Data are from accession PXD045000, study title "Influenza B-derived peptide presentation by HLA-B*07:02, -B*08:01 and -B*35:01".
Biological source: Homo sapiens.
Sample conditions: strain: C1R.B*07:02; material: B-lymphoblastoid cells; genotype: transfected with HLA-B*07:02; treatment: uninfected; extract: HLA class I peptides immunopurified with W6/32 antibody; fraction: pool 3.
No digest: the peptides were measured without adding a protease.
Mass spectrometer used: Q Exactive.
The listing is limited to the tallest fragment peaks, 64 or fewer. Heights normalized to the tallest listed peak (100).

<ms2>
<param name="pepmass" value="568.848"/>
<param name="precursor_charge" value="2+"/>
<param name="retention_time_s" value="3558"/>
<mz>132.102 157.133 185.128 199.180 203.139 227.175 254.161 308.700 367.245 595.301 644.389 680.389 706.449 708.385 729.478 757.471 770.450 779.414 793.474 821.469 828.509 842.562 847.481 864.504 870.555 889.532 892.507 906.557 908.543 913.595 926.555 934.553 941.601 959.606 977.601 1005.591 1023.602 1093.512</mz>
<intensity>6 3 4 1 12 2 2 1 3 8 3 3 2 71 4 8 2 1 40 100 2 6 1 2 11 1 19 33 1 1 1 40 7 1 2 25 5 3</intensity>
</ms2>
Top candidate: LPRPPM(+15.99)LLAL - near certain, 99%
Modifications: oxidation on M6; Molecular formula: C53H93N13O12S; Calculated monoisotopic mass: 1135.6787 Da; Explained intensity: 88%; Source protein: Beta-hexosaminidase subunit beta (HEXB, P07686); Position in protein: 8-17; Measured neutral mass: 1135.681 Da
Explained peaks: y1 +L 132.102 | y2 +A 203.139 | y7 770.450 | y8 +R 926.555 | y9 +P 1023.602 | b3 +LPR 367.245 | b6 +PPM(+15.99) 708.385 | b7 +L 821.469 | b8 +L 934.553 | b9 +A 1005.591 | y2-H2O 185.128 | y7-CH4SO 706.449 | y9-CH4SO 959.606 | b6-CH4SO 644.389 | b7-CH4SO 757.471 | b8-CH4SO 870.555 | a6 680.389 | a7 793.474 | a8 906.557 | a9 977.601 | internal-LL-CO 199.180 | internal-LL 227.175 | internal-PR 254.161 | internal-PRPPM(+15.99) 595.301